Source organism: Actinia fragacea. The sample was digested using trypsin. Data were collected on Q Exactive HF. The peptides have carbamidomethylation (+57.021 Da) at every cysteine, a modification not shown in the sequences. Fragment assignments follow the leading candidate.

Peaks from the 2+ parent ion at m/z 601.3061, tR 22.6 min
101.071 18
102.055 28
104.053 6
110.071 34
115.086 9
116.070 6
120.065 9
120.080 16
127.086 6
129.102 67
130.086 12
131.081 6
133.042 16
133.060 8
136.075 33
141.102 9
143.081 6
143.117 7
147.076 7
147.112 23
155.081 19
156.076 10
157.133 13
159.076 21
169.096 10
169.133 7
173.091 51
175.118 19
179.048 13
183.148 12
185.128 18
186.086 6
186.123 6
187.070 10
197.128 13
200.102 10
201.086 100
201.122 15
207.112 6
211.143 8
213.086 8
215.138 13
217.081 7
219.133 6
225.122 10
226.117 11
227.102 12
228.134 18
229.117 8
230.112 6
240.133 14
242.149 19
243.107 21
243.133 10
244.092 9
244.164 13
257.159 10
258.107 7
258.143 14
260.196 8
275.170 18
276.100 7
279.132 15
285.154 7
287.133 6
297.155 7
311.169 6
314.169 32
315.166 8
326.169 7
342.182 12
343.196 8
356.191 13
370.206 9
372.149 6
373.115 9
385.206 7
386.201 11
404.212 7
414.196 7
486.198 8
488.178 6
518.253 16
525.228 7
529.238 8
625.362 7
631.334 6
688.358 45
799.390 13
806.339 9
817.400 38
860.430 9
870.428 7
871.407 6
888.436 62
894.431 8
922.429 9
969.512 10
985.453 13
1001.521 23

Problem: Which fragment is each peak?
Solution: 147.11 [y1]; 275.17 [y2]; 404.21 [y3]; 518.25 [y4]; 631.33 [y5]; 688.36 [y6]; 817.40 [y7]; 888.44 [y8]; 1001.52 [y9]; 201.09 [b2]; 314.17 [b3]; 385.21 [b4]; 129.10 [y1-H2O]; 130.09 [y1-NH3]; 257.16 [y2-H2O]; 258.14 [y2-NH3]; 386.20 [y3-H2O]; 799.39 [y7-H2O]; 870.43 [y8-H2O]; 871.41 [y8-NH3]; 173.09 [a2]; 258.11 [AEG internal]; 285.15 [GLN internal]; 372.15 [NEQ internal]; 414.20 [EGLN internal]; 101.07 [immonium Q]; 102.06 [immonium E]

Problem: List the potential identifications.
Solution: AELAEGLNEQK
Probability: 99%
Runners-up: -

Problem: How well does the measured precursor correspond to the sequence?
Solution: Taking 601.3066 as the calculated m/z, the error equals -0.8 ppm.

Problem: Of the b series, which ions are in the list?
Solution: b2, b3 and b4.

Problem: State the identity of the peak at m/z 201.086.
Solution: The identity of the m/z 201.086 peak is b2: the first 2 residues (AE), charge 1+.

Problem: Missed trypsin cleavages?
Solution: None were missed.